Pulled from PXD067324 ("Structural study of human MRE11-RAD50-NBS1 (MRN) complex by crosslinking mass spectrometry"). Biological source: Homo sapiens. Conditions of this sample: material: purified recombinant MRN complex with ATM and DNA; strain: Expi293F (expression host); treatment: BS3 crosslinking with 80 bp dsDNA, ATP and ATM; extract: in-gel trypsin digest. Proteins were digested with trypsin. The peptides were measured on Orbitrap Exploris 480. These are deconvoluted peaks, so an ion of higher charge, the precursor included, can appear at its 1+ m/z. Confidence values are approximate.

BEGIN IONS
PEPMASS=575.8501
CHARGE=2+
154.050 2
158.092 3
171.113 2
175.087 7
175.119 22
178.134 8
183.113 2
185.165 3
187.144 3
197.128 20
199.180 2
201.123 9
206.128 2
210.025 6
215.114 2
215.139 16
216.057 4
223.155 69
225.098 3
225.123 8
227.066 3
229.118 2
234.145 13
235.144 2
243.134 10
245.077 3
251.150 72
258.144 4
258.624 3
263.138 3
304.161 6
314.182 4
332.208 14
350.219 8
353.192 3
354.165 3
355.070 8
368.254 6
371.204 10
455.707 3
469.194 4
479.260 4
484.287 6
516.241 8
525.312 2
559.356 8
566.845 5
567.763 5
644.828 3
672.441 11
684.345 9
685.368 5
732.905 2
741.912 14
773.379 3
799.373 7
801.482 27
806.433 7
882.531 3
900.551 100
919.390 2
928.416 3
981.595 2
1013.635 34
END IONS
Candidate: HLVELSILAR
Estimated probability: 99%
Molecular formula: C52H91N15O14
Monoisotopic mass: 1149.6870 Da
Precursor mass error: -1.2 ppm
Matched intensity: 65%
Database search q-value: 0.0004
From protein: Serine-protein kinase ATM (ATM, Q13315)
Protein positions: 2254-2263
Organism: Homo sapiens
Explained peaks: [(158.092, "y1-NH3"), (175.119, "y1"), (183.113, "internal-LS-H2O"), (201.123, "internal-LS"), (215.139, "internal-EL-CO"), (223.155, "a2"), (225.123, "internal-EL-H2O"), (229.118, "internal-VE"), (243.134, "internal-EL"), (251.150, "b2"), (332.208, "b3-H2O"), (350.219, "b3"), (479.260, "b4"), (559.356, "y5"), (566.845, "precursor-H2O 2+"), (672.441, "y6"), (801.482, "y7"), (900.551, "y8"), (1013.635, "y9")]